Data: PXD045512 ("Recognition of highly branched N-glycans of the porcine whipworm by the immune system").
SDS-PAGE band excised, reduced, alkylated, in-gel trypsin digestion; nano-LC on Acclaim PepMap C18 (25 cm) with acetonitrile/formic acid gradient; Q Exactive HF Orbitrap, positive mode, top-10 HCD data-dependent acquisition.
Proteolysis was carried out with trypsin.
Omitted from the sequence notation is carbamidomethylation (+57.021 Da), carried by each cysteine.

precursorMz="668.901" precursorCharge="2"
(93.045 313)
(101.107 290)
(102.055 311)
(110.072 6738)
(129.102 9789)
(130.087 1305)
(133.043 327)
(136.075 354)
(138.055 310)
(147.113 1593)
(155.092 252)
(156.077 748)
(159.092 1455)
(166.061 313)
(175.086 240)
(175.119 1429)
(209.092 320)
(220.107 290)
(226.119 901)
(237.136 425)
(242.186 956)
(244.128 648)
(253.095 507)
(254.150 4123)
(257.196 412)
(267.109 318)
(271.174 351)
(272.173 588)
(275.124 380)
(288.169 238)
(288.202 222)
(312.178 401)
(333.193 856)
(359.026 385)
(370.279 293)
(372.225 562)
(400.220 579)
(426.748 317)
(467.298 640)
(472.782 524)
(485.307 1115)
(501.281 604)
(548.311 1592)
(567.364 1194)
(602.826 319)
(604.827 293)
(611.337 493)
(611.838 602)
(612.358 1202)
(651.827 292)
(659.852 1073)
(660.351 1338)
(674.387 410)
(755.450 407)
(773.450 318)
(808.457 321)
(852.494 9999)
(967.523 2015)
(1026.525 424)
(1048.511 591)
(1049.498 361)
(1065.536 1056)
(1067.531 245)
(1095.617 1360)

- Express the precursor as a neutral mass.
  In daltons, 1335.787, from (m/z − 1.00728) × 2.

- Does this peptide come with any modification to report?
  No, nothing to report.

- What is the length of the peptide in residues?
  Number of residues: 12.

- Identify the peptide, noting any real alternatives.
  IKKDPSTPVVPR (0.99)

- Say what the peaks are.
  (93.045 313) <none>
(101.107 290) <Imm-K>
(102.055 311) <none>
(110.072 6738) <none>
(129.102 9789) <none>
(130.087 1305) <none>
(133.043 327) <none>
(136.075 354) <none>
(138.055 310) <none>
(147.113 1593) <none>
(155.092 252) <none>
(156.077 748) <none>
(159.092 1455) <none>
(166.061 313) <none>
(175.086 240) <none>
(175.119 1429) <y_1>
(209.092 320) <none>
(220.107 290) <none>
(226.119 901) <none>
(237.136 425) <none>
(242.186 956) <b_2>
(244.128 648) <none>
(253.095 507) <none>
(254.150 4123) <none>
(257.196 412) <none>
(267.109 318) <none>
(271.174 351) <none>
(272.173 588) <y_2>
(275.124 380) <none>
(288.169 238) <none>
(288.202 222) <none>
(312.178 401) <none>
(333.193 856) <none>
(359.026 385) <none>
(370.279 293) <b_3>
(372.225 562) <internal KKD>
(400.220 579) <none>
(426.748 317) <y_8²⁺>
(467.298 640) <b_4-H2O>
(472.782 524) <none>
(485.307 1115) <b_4>
(501.281 604) <none>
(548.311 1592) <y_10²⁺>
(567.364 1194) <y_5>
(602.826 319) <none>
(604.827 293) <none>
(611.337 493) <none>
(611.838 602) <none>
(612.358 1202) <y_11²⁺>
(651.827 292) <none>
(659.852 1073) <none>
(660.351 1338) <none>
(674.387 410) <none>
(755.450 407) <y_7>
(773.450 318) <none>
(808.457 321) <none>
(852.494 9999) <y_8>
(967.523 2015) <y_9>
(1026.525 424) <none>
(1048.511 591) <none>
(1049.498 361) <none>
(1065.536 1056) <none>
(1067.531 245) <none>
(1095.617 1360) <y_10>

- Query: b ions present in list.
  b2, b3 and b4.

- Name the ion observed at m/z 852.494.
  mz=852.494; ion=y_8; description=the last 8 residues (PSTPVVPR), charge 1+

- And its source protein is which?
  Alpha-1,4 glucan phosphorylase (M514_10296, A0A085NIT5), residues 959 to 970; number of other genes with the same peptide: 1.